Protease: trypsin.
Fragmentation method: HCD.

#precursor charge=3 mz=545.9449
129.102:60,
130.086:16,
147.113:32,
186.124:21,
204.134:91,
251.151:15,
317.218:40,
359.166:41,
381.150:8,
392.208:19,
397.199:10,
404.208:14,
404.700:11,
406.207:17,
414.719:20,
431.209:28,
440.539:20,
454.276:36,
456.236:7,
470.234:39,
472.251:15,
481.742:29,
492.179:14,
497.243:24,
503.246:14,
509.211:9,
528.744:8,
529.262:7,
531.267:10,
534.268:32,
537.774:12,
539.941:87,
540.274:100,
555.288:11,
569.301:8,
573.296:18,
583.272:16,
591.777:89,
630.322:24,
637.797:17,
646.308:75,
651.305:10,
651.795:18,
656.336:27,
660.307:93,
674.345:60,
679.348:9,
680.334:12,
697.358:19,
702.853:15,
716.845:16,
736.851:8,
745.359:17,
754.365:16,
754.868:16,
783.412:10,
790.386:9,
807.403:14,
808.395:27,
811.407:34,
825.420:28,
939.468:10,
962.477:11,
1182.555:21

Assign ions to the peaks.
147.113: y1 +K, 204.134: y2 +G, 317.218: y3 +L, 454.276: y4 +H, 569.301: y5 +D, 697.358: y6 +Q, 825.420: y7 +Q, 962.477: y8 +H, 481.742: y8^2, 359.166: b3 +RSD, 472.251: b4 +L, 573.296: b5 +T, 674.345: b6 +T, 811.407: b7 +H, 406.207: b7^2, 939.468: b8 +Q, 470.234: b8^2, 534.268: b9^2 +Q, 1182.555: b10 +D, 591.777: b10^2, 660.307: b11^2 +H, 716.845: b12^2 +L, 745.359: b13^2 +G, 129.102: y1-18, 130.086: y1-17, 186.124: y2-18, 679.348: y6-18, 680.334: y6-17, 807.403: y7-18, 808.395: y7-17, 404.208: y7-18^2, 404.700: y7-17^2, 630.322: y11-18^2, 555.288: b5-18, 656.336: b6-18, 397.199: b7-18^2, 651.305: b11-18^2, 651.795: b11-17^2, 736.851: b13-17^2, 783.412: a7, 539.941: parent-18^3, 540.274: parent-17^3, 251.151: internal-HL, 381.150: internal-QDH, 509.211: internal-HQQD

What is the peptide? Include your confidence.
1. RSDLTTHQQDHLGK, 99%

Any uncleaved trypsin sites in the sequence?
Yes; the enzyme missed 1, after R1.

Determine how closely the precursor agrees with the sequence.
With a calculated m/z of 545.9448, the error comes to +0.2 ppm.

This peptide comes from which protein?
Zinc finger protein 691 (ZNF691, Q5VV52), residues 183 to 196.

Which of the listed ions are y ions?
y1, y2, y3, y4, y5, y6, y7 and y8.